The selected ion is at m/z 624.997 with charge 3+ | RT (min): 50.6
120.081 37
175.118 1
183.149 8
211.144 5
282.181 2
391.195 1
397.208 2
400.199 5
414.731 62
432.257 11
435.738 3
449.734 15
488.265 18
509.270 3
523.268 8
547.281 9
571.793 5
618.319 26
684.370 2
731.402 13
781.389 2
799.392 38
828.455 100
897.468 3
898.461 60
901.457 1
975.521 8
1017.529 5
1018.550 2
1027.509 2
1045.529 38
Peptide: ERPTSLN(deam)VFPLADGTVR
ID confidence: 99%
Mods: deamidation on N7; Intensity explained: 98%; Organism: Homo sapiens; Neutral mass: 1871.969 Da; Residues whose order the peaks leave open: E1-L6, G14-V16
Ions assigned: [(120.081, "imm. F"), (175.118, "y1"), (183.149, "internal-PL-28"), (211.144, "internal-PL"), (282.181, "internal-PLA"), (391.195, "b7-18^2"), (397.208, "internal-PLAD"), (400.199, "b7^2"), (414.731, "y8^2"), (432.257, "y4"), (449.734, "b8^2"), (488.265, "y9^2"), (523.268, "b9^2"), (547.281, "y5"), (571.793, "b10^2"), (618.319, "y6"), (684.370, "b6"), (731.402, "y7"), (781.389, "b7-18"), (799.392, "b7"), (828.455, "y8"), (898.461, "b8"), (975.521, "y9"), (1017.529, "a9"), (1027.509, "b9-18"), (1045.529, "b9")]

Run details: Species of origin: Homo sapiens. enzyme=trypsin. Fragmentation by HCD.